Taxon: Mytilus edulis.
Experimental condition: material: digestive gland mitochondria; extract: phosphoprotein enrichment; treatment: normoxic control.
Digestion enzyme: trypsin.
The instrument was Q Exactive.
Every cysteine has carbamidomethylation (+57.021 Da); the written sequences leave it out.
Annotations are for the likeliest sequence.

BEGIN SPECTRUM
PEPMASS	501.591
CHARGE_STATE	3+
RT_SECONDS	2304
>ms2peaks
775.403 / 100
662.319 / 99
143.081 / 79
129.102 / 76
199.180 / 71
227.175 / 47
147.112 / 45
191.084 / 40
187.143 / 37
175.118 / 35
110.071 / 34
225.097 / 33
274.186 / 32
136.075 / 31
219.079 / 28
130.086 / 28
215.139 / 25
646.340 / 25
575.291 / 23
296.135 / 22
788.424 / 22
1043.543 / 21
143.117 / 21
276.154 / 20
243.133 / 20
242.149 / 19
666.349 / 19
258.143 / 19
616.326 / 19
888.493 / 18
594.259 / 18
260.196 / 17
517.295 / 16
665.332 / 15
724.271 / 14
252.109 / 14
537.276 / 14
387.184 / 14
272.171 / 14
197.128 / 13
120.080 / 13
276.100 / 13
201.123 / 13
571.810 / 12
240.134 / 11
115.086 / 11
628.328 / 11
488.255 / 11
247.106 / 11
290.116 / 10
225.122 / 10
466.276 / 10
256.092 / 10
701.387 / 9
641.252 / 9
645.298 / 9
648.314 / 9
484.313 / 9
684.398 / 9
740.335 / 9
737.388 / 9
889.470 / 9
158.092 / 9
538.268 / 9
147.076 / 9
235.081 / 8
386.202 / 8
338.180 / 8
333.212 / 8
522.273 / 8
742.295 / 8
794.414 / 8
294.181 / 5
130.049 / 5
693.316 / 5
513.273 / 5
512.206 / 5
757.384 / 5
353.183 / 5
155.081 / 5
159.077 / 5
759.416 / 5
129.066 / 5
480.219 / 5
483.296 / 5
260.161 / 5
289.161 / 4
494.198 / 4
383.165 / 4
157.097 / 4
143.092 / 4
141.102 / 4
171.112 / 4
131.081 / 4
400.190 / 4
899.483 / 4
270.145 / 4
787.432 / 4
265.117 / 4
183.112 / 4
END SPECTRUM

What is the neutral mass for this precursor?
Using (m/z − 1.00728) × 3, the mass is 1501.751 Da.

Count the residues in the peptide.
A total of 15 residues.

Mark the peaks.
147.11 is y1; 333.21 is y3; 684.40 is y6; 899.48 is y8; 1043.54 is y10; 522.27 is y10(2+); 571.81 is y11(2+); 219.08 is b2; 290.12 is b3; 129.10 is y1-H2O; 130.09 is y1-NH3; 215.14 is y4-NH3(2+); 513.27 is y10-H2O(2+); 191.08 is a2; 110.07 is imm. H

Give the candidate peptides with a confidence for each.
* SMAAVGSSQHTLSVK (0.99)

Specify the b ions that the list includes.
b2 and b3.

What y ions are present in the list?
y1, y3, y6, y8, y10 and y11.

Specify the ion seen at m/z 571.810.
m/z 571.810 = y11(2+); the last 11 residues (VGSSQHTLSVK), charge 2+.